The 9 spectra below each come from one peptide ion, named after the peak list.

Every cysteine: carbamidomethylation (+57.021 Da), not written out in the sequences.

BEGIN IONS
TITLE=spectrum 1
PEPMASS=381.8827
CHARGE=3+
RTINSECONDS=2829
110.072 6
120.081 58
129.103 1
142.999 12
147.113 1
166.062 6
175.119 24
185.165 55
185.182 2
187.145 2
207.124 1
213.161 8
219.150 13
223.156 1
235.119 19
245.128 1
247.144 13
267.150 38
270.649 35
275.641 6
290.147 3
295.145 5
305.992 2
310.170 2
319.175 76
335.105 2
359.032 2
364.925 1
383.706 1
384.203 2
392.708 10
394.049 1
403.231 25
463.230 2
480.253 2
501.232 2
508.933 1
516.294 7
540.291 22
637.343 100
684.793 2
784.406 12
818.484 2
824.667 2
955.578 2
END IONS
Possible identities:
1. LVFFPHLDR 0.99
Precursor neutral mass: 1142.626 Da
Peaks accounted for: 637.343 = y5 | 319.175 = y5++ | 120.081 = immonium F | 185.165 = a2 | 267.150 = internal-FF-CO | 270.649 = y4++ | 403.231 = y3 | 175.119 = y1 | 540.291 = y4 | 235.119 = internal-PH | 219.150 = internal-VF-CO | 247.144 = internal-VF | 784.406 = y6 | 392.708 = y6++ | 213.161 = b2 | 110.072 = immonium H | 295.145 = internal-FF | 290.147 = y2 | 310.170 = y5-H2O++ | 463.230 = internal-PHLD | 383.706 = y6-H2O++ | 207.124 = internal-PH-CO | 245.128 = internal-FP

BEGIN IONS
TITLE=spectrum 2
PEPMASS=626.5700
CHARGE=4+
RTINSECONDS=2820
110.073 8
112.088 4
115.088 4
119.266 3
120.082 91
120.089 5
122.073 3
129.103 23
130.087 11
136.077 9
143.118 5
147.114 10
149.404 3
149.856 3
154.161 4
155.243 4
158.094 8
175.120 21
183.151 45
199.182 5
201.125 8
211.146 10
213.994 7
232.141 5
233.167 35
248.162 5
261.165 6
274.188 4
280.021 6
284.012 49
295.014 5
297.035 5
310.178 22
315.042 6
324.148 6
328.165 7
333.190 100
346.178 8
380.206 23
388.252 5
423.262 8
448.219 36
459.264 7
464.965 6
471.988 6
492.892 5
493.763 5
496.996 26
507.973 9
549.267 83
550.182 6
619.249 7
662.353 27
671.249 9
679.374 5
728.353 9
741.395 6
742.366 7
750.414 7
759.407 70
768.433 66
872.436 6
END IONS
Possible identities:
1. RDVFEAKARHGFCGIPITDTGR 0.90
Precursor neutral mass: 2502.251 Da
Peaks accounted for: 333.190 = y3 | 120.082 = immonium F | 549.267 = y5 | 759.407 = y7 | 183.151 = internal-IP-CO | 448.219 = y4 | 662.353 = y6 | 380.206 = y7++ | 175.120 = y1 | 211.146 = internal-IP | 158.094 = y1-NH3 | 110.073 = immonium H | 741.395 = y7-H2O | 232.141 = y2 | 112.088 = immonium R-NH3

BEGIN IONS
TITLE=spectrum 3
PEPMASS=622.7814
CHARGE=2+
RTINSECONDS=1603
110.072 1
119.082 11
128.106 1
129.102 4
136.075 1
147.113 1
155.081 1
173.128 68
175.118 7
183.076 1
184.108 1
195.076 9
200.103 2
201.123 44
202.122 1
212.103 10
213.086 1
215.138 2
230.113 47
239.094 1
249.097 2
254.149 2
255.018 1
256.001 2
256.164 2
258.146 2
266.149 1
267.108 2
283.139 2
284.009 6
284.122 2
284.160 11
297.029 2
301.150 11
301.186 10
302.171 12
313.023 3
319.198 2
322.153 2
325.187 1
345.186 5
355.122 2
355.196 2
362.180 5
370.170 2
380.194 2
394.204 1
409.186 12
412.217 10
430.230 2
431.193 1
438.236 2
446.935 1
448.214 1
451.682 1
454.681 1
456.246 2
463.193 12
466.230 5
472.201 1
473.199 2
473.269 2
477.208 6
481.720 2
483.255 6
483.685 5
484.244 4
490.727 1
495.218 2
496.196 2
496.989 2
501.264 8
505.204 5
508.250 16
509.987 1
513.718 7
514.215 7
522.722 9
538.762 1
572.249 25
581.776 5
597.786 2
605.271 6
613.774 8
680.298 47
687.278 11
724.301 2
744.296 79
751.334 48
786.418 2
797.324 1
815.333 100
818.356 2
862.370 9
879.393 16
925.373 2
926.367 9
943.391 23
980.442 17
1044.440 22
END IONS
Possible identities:
1. SLTQAGDYSM[Oxidation]R 0.99
Precursor neutral mass: 1243.548 Da
Peaks accounted for: 815.333 = y7 | 744.296 = y6 | 173.128 = a2 | 751.334 = y7-CH4SO | 230.113 = internal-TQ | 680.298 = y6-CH4SO | 201.123 = b2 | 572.249 = y4 | 943.391 = y8 | 1044.440 = y9 | 980.442 = y9-CH4SO | 879.393 = y8-CH4SO | 508.250 = y4-CH4SO | 409.186 = y3 | 302.171 = b3 | 463.193 = y8-H2O++ | 687.278 = y5 | 301.150 = internal-TQA | 284.160 = b3-H2O | 412.217 = b4-H2O | 212.103 = internal-TQ-H2O | 522.722 = y9++ | 926.367 = y8-NH3 | 501.264 = b5 | 613.774 = precursor-H2O++ | 175.118 = y1 | 514.215 = y9-NH3++ | 513.718 = y9-H2O++ | 483.255 = b5-H2O | 345.186 = y3-CH4SO | 484.244 = b5-NH3 | 925.373 = y8-H2O | 200.103 = internal-QA | 215.138 = internal-LT | 473.269 = a5 | 283.139 = internal-TQA-H2O | 322.153 = y2 | 430.230 = b4 | 797.324 = y7-H2O | 490.727 = y9-CH4SO++ | 136.075 = immonium Y | 472.201 = y8++

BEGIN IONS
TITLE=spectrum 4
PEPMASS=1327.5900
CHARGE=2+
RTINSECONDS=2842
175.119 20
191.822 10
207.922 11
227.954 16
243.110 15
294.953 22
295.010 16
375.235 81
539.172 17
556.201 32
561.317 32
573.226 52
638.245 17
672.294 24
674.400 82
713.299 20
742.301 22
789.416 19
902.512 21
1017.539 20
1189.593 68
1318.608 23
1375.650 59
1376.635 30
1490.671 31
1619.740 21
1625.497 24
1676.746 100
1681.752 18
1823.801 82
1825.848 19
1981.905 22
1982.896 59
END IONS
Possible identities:
1. SNNQEVSAFGEDGEGDDLDLWTVR picked at isotope +1 0.90
Precursor neutral mass: 2653.165 Da (M+1 peak)
Peaks accounted for: 1676.746 = y15 | 1823.801 = y16 | 674.400 = y5 | 375.235 = y3 | 1189.593 = y10 | 1982.896 = y18 13C | 1375.650 = y12 | 573.226 = b5 | 556.201 = b5-NH3 | 561.317 = y4 | 1490.671 = y13 | 672.294 = b6 | 1318.608 = y11 | 1981.905 = y18 | 742.301 = b7-NH3 | 902.512 = y7 | 1619.740 = y14 | 175.119 = y1 | 1017.539 = y8 | 789.416 = y6 | 243.110 = internal-NQ

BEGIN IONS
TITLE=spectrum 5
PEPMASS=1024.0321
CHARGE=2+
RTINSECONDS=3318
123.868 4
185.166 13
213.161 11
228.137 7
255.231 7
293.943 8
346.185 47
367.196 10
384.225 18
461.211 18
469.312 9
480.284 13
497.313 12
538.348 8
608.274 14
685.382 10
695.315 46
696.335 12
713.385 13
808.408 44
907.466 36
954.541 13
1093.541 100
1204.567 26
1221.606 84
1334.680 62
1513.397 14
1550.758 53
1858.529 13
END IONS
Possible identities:
1. VLGNLSEIQGEVLSFDGNR 0.99
Precursor neutral mass: 2046.050 Da
Peaks accounted for: 1093.541 = y10 | 1221.606 = y11 | 1334.680 = y12 | 1550.758 = y14 | 346.185 = y3 | 695.315 = y6 | 808.408 = y7 | 907.466 = y8 | 1204.567 = y11-NH3 | 384.225 = b4 | 461.211 = y4 | 608.274 = y5 | 185.166 = a2 | 480.284 = b5-NH3 | 713.385 = b7 | 954.541 = b9 | 497.313 = b5 | 213.161 = b2 | 367.196 = b4-NH3 | 228.137 = internal-NL

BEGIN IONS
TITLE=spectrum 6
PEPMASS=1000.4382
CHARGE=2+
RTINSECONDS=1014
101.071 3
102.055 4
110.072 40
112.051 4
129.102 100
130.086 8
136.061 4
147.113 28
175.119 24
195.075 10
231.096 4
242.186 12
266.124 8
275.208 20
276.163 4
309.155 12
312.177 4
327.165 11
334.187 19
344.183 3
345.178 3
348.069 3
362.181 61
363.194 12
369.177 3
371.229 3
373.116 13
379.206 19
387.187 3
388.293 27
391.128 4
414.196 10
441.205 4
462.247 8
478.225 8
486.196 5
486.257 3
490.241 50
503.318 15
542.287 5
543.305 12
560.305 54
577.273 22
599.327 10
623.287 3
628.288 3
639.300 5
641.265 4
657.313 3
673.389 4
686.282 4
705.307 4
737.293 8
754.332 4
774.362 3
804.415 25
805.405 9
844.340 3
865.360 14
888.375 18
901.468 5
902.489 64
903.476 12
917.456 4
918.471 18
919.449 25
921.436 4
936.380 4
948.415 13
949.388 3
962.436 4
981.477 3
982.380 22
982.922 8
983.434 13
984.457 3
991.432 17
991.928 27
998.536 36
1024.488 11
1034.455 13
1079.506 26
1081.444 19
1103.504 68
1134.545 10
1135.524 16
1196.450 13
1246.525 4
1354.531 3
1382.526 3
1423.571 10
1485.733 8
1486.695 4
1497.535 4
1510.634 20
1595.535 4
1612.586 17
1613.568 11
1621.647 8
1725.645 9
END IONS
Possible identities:
1. [Gln->pyro-Glu]-QLHQSCQTDDGEDDLKK 0.99
Precursor neutral mass: 1998.862 Da
Peaks accounted for: 129.102 = y1-H2O | 362.181 = b3 | 490.241 = b4 | 110.072 = immonium H | 147.113 = y1 | 991.928 = precursor-NH3++ | 388.293 = y3 | 919.449 = y8 | 804.415 = y7 | 577.273 = b5 | 275.208 = y2 | 1510.634 = y13 | 379.206 = internal-LHQ | 1081.444 = b9 | 334.187 = a3 | 888.375 = y15++ | 1612.586 = b14 | 991.432 = precursor-H2O++ | 1135.524 = y10 | 503.318 = y4 | 865.360 = b7 | 1034.455 = y9 | 948.415 = b8-H2O | 1196.450 = b10 | 242.186 = internal-LK | 1725.645 = b15 | 462.247 = a4 | 266.124 = internal-HQ | 130.086 = y1-NH3 | 737.293 = b6 | 1621.647 = y14-NH3 | 1497.535 = b13 | 1246.525 = y11-NH3 | 102.055 = immonium E | 1595.535 = b14-NH3 | 1382.526 = b12 | 949.388 = b8-NH3 | 623.287 = y11-H2O++ | 101.071 = immonium Q | 1354.531 = a12

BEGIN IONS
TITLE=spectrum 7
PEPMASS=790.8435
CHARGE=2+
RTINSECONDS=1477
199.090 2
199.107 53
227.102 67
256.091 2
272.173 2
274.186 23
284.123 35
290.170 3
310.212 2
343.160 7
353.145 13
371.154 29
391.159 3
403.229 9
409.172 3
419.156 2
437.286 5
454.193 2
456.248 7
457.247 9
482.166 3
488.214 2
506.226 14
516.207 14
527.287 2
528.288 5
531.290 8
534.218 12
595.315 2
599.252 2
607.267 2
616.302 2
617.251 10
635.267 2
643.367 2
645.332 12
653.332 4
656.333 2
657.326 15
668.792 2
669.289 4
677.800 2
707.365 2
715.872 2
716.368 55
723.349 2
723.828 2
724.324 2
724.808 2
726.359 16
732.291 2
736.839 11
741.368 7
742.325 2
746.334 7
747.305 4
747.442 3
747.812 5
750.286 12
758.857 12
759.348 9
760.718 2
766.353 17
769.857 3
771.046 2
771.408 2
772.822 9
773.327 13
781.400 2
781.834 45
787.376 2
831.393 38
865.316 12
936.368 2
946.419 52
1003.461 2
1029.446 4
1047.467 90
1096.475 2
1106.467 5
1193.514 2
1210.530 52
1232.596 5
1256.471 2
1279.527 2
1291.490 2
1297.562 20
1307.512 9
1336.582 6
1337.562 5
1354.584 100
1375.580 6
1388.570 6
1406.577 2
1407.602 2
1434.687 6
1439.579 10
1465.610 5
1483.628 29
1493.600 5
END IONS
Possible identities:
1. PEGSYTDDANQEVR 0.99
Precursor neutral mass: 1579.672 Da
Peaks accounted for: 1354.584 = y12 | 1047.467 = y9 | 227.102 = b2 | 716.368 = y6 | 199.107 = a2 | 946.419 = y8 | 1210.530 = y10 | 781.834 = precursor-H2O++ | 831.393 = y7 | 284.123 = b3 | 1483.628 = y13 | 371.154 = b4 | 274.186 = y2 | 1297.562 = y11 | 506.226 = a5 | 516.207 = b5-H2O | 353.145 = b4-H2O | 534.218 = b5 | 865.316 = b8 | 645.332 = y5 | 750.286 = b7 | 617.251 = b6-H2O | 403.229 = y3 | 1307.512 = b12 | 531.290 = y4 | 343.160 = a4 | 1388.570 = b13-H2O | 1336.582 = y12-H2O | 1465.610 = y13-H2O | 1337.562 = y12-NH3 | 669.289 = y12-NH3++ | 409.172 = internal-GSYT | 635.267 = b6 | 1406.577 = b13 | 607.267 = a6 | 668.792 = y12-H2O++ | 1193.514 = y10-NH3 | 742.325 = y13++ | 677.800 = y12++

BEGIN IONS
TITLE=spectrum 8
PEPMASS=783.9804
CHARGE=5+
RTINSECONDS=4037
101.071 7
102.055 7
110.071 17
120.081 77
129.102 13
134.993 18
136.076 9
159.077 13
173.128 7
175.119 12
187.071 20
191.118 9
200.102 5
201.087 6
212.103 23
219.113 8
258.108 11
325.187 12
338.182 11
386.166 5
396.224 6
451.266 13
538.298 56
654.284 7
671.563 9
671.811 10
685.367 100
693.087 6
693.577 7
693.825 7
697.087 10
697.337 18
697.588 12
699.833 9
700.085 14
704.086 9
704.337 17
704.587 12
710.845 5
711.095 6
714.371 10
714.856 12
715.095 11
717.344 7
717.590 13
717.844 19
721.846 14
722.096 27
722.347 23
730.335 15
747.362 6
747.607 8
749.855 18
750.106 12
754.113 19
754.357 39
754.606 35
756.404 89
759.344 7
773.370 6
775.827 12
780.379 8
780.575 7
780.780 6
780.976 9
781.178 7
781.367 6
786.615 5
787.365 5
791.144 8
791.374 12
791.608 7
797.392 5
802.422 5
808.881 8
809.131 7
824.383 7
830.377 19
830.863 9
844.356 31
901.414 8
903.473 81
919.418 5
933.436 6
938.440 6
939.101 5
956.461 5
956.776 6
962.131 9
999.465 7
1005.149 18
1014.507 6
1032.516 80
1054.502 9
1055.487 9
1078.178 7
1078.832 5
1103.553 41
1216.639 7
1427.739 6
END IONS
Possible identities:
1. DAAQKTDTSHHDQDHPTFNKITPNLAEFAFSLYR 0.99
Precursor neutral mass: 3914.866 Da
Peaks accounted for: 685.367 = y5 | 756.404 = y6 | 903.473 = y7 | 1032.516 = y8 | 120.081 = immonium F | 538.298 = y4 | 1103.553 = y9 | 844.356 = b15++ | 212.103 = internal-PN | 187.071 = b2 | 110.071 = immonium H | 730.335 = b7 | 159.077 = a2 | 451.266 = y3 | 325.187 = internal-PNL | 775.827 = b14++ | 175.119 = y1 | 338.182 = y2 | 258.108 = b3 | 714.371 = y12++ | 962.131 = b26+++ | 136.076 = immonium Y | 191.118 = internal-FA-CO | 780.976 = precursor-NH3^5 13C2 | 219.113 = internal-FA | 780.379 = precursor-H2O^5 | 102.055 = immonium E | 780.575 = precursor-NH3^5 | 101.071 = immonium Q | 1216.639 = y10 | 781.178 = precursor-NH3^5 13C3 | 654.284 = b12++ | 1014.507 = y8-H2O | 938.440 = b25+++ | 1427.739 = y12 | 396.224 = internal-PNLA | 780.780 = precursor-NH3^5 13C | 201.087 = internal-AE | 200.102 = internal-AQ | 386.166 = b4

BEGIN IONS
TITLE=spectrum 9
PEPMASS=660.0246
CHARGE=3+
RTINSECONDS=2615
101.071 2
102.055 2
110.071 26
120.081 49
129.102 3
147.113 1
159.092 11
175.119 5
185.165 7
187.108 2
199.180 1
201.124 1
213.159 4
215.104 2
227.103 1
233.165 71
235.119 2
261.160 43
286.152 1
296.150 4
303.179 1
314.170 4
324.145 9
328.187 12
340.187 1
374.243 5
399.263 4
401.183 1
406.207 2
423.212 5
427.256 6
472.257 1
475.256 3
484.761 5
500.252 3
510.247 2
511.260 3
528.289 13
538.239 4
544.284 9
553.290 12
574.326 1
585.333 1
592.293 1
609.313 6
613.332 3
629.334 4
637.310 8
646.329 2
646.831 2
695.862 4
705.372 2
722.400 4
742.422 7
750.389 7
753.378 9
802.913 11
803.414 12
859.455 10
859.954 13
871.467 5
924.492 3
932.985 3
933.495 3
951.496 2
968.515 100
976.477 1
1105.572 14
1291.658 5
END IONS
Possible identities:
1. IFIVDVWHPELTPQQR 0.99
Precursor neutral mass: 1977.052 Da
Peaks accounted for: 968.515 = y8 | 233.165 = a2 | 120.081 = immonium F | 261.160 = b2 | 110.071 = immonium H | 1105.572 = y9 | 528.289 = y4 | 859.954 = y14++ 13C | 328.187 = internal-IVD | 553.290 = y9++ | 803.414 = y13++ 13C | 159.092 = immonium W | 802.913 = y13++ | 859.455 = y14++ | 324.145 = internal-WH | 753.378 = y12++ | 544.284 = y9-H2O++ | 742.422 = y6 | 185.165 = internal-IV-CO | 427.256 = internal-IVDV | 484.761 = y8++ | 175.119 = y1 | 423.212 = internal-VWH | 1291.658 = y10 | 374.243 = b3 | 871.467 = y7 | 629.334 = y5 | 538.239 = internal-DVWH | 296.150 = internal-WH-CO | 314.170 = internal-VDV | 213.159 = internal-IV | 695.862 = y11++ | 933.495 = y15++ 13C | 511.260 = y4-NH3 | 500.252 = internal-VDVW | 475.256 = internal-FIVD | 932.985 = y15++ | 951.496 = y8-NH3 | 187.108 = internal-VD-CO | 235.119 = internal-HP | 102.055 = immonium E | 646.831 = y10++ 13C | 101.071 = immonium Q | 646.329 = y10++ | 215.104 = internal-VD | 303.179 = y2 | 286.152 = y2-NH3 | 401.183 = internal-DVW | 227.103 = internal-PE | 340.187 = internal-PEL

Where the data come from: Taxon: Homo sapiens. Which fragmentation method? HCD.